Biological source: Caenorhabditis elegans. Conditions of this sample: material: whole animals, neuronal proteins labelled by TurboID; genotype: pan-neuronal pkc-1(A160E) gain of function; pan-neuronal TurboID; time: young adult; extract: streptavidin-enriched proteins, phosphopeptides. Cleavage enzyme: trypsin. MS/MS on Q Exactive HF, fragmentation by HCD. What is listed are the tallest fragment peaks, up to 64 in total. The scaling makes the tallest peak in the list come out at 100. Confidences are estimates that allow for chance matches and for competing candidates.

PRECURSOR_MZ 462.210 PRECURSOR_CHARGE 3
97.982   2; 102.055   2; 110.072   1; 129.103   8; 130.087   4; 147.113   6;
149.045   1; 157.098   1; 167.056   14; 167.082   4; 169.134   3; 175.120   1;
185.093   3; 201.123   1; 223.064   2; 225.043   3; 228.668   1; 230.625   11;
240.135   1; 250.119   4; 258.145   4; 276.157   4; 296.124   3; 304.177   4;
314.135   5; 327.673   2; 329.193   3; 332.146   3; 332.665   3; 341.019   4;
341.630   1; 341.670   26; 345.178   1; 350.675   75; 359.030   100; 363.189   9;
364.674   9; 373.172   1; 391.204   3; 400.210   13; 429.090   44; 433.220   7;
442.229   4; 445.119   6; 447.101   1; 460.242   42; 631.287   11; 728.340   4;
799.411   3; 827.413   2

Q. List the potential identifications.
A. {"RFEES[Phospho]PVPSEK": "99%"}

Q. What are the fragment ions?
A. 147.113 y1, 276.157 y2, 363.189 y3, 460.242 y4, 230.625 y4++, 304.177 b2, 433.220 b3, 129.103 y1-H2O, 130.087 y1-NH3, 258.145 y2-H2O, 345.178 y3-H2O, 442.229 y4-H2O, 631.287 b5-H3PO4, 728.340 b6-H3PO4, 364.674 b6-H3PO4++, 827.413 b7-H3PO4, 296.124 internal PSE-H2O, 314.135 internal PSE, 102.055 imm. E

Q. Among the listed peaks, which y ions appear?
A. y1, y2, y3 and y4.